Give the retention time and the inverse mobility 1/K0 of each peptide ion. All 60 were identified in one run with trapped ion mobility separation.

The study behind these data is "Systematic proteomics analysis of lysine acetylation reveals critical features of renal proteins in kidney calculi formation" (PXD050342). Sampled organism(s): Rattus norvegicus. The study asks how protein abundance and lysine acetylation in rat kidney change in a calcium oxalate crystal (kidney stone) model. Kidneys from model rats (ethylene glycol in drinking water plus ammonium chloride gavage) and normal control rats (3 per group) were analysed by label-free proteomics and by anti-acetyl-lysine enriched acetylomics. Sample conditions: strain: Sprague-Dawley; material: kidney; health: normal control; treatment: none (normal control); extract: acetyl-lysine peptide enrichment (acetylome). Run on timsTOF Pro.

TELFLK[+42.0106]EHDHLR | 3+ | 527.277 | 26.1 min | 0.825
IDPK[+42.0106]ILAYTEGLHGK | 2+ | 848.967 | 41.6 min | 1.174
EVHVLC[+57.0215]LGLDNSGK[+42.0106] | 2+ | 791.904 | 42.0 min | 1.083
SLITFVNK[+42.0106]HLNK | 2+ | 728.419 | 39.2 min | 1.051
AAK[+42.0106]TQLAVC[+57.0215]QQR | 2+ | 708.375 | 16.9 min | 0.994
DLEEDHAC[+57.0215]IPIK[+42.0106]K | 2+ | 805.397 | 27.1 min | 1.067
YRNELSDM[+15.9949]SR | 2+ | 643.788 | 11.6 min | 0.931
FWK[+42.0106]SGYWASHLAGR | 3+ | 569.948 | 40.3 min | 0.891
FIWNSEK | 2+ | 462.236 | 28.2 min | 0.807
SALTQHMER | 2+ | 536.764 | 8.9 min | 0.880
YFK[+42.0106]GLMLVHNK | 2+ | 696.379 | 36.5 min | 1.050
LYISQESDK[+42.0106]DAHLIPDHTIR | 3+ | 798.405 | 32.7 min | 1.057
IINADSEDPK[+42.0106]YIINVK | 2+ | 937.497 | 41.2 min | 1.149
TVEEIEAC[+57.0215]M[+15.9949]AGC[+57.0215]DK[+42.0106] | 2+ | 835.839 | 23.5 min | 1.054
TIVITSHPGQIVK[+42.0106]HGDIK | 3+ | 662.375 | 24.8 min | 0.939
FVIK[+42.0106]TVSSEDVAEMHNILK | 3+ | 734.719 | 48.6 min | 0.982
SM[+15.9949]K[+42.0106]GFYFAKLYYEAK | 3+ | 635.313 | 49.5 min | 0.931
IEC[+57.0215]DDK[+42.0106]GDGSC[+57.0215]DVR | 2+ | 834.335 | 10.7 min | 1.044
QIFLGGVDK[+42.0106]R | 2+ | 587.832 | 33.5 min | 0.935
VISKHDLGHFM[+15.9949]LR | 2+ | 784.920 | 19.0 min | 1.079
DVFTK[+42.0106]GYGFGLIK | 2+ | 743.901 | 52.3 min | 1.044
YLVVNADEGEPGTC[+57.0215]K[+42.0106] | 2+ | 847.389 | 33.2 min | 1.064
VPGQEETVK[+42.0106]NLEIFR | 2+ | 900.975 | 45.6 min | 1.112
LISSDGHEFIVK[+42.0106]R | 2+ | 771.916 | 28.1 min | 1.088
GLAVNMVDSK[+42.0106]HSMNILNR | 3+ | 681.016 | 40.8 min | 0.900
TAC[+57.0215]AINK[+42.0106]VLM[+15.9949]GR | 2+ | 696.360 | 32.8 min | 1.010
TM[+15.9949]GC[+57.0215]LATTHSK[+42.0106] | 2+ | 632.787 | 10.3 min | 0.915
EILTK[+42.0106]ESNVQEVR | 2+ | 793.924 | 25.3 min | 1.071
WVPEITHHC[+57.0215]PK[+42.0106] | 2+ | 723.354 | 23.4 min | 1.026
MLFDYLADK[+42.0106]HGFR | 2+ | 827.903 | 48.9 min | 1.126
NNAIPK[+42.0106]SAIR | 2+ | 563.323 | 19.9 min | 0.898
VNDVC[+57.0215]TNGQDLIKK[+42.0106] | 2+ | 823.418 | 23.3 min | 1.081
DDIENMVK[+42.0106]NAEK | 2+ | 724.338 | 35.1 min | 0.989
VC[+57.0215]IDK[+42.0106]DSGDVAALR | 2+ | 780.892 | 30.6 min | 1.042
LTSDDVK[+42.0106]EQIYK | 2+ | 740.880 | 29.8 min | 1.009
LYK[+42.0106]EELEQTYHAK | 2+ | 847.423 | 25.4 min | 1.137
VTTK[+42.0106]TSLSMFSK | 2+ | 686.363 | 34.4 min | 0.984
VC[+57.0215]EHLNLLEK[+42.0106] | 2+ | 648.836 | 36.2 min | 0.959
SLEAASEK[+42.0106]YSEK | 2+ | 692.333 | 17.2 min | 0.977
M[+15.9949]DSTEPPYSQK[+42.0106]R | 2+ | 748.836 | 12.7 min | 1.017
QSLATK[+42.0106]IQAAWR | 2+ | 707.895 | 45.5 min | 0.993
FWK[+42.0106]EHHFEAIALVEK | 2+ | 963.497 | 38.9 min | 1.212
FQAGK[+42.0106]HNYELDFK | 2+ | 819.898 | 29.1 min | 1.083
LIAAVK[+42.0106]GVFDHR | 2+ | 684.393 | 38.7 min | 1.031
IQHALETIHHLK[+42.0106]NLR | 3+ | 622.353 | 26.6 min | 0.886
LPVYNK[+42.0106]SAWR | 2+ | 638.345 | 33.2 min | 0.941
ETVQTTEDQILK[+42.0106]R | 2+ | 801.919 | 27.1 min | 1.071
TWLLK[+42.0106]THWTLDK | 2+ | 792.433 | 46.8 min | 1.111
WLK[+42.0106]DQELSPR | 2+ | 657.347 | 30.9 min | 0.958
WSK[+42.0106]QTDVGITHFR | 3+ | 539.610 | 30.1 min | 0.832
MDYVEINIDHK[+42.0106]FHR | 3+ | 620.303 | 37.2 min | 0.885
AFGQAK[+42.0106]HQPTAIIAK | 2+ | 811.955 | 21.8 min | 1.131
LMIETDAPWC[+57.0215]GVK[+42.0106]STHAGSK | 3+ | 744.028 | 38.5 min | 0.979
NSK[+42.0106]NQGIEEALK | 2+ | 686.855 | 22.8 min | 0.982
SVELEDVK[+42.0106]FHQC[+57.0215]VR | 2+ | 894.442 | 30.5 min | 1.142
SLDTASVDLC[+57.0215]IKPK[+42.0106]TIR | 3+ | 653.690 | 37.8 min | 0.872
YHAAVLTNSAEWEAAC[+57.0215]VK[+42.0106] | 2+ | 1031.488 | 39.2 min | 1.223
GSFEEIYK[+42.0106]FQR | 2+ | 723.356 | 39.6 min | 1.009
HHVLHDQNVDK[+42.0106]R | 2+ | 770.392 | 7.7 min | 1.037
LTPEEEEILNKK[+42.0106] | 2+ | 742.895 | 31.7 min | 1.039